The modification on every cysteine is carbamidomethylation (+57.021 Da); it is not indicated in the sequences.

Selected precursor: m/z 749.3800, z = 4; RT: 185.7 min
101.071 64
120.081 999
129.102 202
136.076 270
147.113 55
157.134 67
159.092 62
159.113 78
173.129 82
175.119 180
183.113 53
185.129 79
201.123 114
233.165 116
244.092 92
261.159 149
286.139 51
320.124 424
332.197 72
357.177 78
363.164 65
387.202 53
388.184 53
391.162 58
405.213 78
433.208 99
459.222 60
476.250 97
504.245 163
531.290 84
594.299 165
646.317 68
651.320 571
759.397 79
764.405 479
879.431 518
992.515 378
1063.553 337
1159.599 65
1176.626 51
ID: [+42.0106]-PSFVRRTPDGTENGDFLALDLGGTNFR
Conf.: strong
Elemental formula: C131H200N38O43
Calculated mass: 2993.4631 Da
Bond coverage: 8 of 26
Species: Homo sapiens
Residues the ladder does not order: P1-F16, G23-F26
Explained peaks:
101.071 64 ?
120.081 999 imm F
129.102 202 ?
136.076 270 ?
147.113 55 ?
157.134 67 internal-LA-CO
159.092 62 ?
159.113 78 ?
173.129 82 ?
175.119 180 y1
183.113 53 ?
185.129 79 internal-LA
201.123 114 ?
233.165 116 internal-FL-CO
244.092 92 internal-EN
261.159 149 internal-FL
286.139 51 internal-DLG
320.124 424 internal-GDF
332.197 72 internal-FLA
357.177 78 ?
363.164 65 internal-TNF
387.202 53 ?
388.184 53 ?
391.162 58 ?
405.213 78 ?
433.208 99 internal-GDFL
459.222 60 ?
476.250 97 ?
504.245 163 ?
531.290 84 ?
594.299 165 y5
646.317 68 ?
651.320 571 y6
759.397 79 ?
764.405 479 y7
879.431 518 y8
992.515 378 y9
1063.553 337 y10
1159.599 65 y11-NH3
1176.626 51 y11

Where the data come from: This sample is of Homo sapiens origin. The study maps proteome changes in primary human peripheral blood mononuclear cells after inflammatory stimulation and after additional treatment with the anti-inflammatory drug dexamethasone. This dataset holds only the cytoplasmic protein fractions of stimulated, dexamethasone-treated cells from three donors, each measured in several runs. Fragment ions were generated by HCD.